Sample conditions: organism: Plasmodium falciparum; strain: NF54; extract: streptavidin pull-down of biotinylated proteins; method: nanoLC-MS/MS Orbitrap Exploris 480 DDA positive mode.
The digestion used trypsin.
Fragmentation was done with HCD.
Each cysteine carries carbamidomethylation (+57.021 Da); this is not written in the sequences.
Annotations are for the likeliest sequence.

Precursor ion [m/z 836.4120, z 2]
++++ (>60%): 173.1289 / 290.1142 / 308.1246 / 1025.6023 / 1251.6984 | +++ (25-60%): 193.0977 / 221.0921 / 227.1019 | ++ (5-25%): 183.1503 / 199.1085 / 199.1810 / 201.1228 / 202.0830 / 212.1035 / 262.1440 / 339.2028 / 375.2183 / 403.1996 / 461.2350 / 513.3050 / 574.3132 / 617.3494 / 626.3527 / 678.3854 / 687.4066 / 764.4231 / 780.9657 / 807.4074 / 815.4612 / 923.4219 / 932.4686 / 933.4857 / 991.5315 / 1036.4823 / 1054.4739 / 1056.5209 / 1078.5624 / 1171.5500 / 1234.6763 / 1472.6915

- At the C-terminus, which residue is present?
  The residue is lysine (K).

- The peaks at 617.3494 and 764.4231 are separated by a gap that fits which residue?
  Gap: 147.0737 | Match: phenylalanine (F) | Residue mass: 147.0684

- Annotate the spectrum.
  375.2183 → y3 +LDK
617.3494 → y5 +EL
764.4231 → y6 +F
1056.5209 → y8 +EY
1171.5500 → y9 +D
201.1228 → b2 +SI
173.1289 → a2

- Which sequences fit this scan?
  SISNVDEYFELLDK (prob. 0.99)

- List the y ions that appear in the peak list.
  y3, y5, y6, y8 and y9.